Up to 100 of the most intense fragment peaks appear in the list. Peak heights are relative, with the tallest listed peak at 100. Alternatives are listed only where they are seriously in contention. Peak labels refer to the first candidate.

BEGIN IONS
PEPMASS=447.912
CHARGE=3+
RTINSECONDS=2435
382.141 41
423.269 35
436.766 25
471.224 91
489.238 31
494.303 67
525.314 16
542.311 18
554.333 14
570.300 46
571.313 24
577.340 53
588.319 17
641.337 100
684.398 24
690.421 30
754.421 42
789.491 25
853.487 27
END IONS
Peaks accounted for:
m/z 423.269: y3+ +YIK
m/z 494.303: y4+ +A
m/z 641.337: y5+ +M[+15.9949]
m/z 754.421: y6+ +L
m/z 853.487: y7+ +V
m/z 489.238: b4+
m/z 588.319: b5+ +V
m/z 577.340: y5-CH4SO+
m/z 690.421: y6-CH4SO+
m/z 789.491: y7-CH4SO+
m/z 471.224: b4-H2O+
m/z 570.300: b5-H2O+
Likeliest peptide: EVIM[+15.9949]VLM[+15.9949]AYIK
Estimated probability: 0.99
Other contenders: none
PTMs: oxidation on M4 and oxidation on M7; Monoisotopic mass: 1340.7084 Da; Explained intensity: 78%; Cleavages seen: 5 of 10; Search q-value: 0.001; Observed mass: 1340.714 Da; Residues whose order the peaks leave open: E1-M4, Y9-K11

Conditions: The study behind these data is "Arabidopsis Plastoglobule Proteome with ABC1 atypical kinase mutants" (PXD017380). Species of origin: Arabidopsis thaliana. The sample: strain: Col-0; time: 2.5 weeks growth; medium: soil, 16 hour photoperiod. Protease: trypsin. Spectra from Q Exactive.